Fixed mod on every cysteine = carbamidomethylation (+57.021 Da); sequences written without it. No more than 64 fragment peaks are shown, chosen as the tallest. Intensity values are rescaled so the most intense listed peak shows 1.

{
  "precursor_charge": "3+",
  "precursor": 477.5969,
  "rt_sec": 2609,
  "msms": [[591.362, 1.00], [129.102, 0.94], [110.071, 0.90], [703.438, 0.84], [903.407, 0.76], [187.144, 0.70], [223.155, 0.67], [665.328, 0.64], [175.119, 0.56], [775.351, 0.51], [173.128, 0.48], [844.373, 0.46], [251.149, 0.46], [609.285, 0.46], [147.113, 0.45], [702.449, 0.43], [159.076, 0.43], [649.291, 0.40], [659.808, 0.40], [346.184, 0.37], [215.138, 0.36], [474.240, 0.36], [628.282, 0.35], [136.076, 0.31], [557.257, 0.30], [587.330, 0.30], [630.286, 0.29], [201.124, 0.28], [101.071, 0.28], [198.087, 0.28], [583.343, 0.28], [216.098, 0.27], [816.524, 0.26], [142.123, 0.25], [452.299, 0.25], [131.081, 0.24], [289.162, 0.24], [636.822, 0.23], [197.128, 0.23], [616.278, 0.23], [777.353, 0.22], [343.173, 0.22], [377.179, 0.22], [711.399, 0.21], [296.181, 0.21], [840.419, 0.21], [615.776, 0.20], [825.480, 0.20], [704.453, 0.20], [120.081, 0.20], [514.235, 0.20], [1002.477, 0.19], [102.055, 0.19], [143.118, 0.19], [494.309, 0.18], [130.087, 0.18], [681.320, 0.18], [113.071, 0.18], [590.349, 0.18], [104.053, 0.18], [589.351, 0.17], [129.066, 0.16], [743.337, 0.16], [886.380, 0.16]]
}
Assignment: NETREPLPPHLK - 0.85 / other - 0.15
Mods: none; Calculated mass: 1429.7678 Da; Error: +0.8 ppm; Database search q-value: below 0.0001; Protein match: Riboflavin biosynthesis protein (ribF, Q1MKX1); Position in protein: 7-18; Precursor neutral mass: 1429.769 Da; Order not fixed by the main ion series: N1-E5, P9-L11
Matched peaks: [(102.055, "immonium E"), (110.071, "immonium H"), (129.102, "y1-H2O"), (130.087, "y1-NH3"), (147.113, "y1"), (216.098, "a2"), (296.181, "y5++"), (494.309, "y4"), (591.362, "y5"), (630.286, "b5"), (704.453, "y6"), (840.419, "b7")]
Probably co-isolated: ITGSAVQFNHSDR [z=3] - y1 175.119, b2 215.138, y3 377.179, y4 514.235, y5 628.282, y6 775.351, y7 903.407, y8 1002.477

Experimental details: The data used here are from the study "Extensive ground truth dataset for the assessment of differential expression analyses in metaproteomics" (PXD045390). Proteolysis was carried out with trypsin. The spectra come from Orbitrap Exploris 480, and fragmentation was by HCD.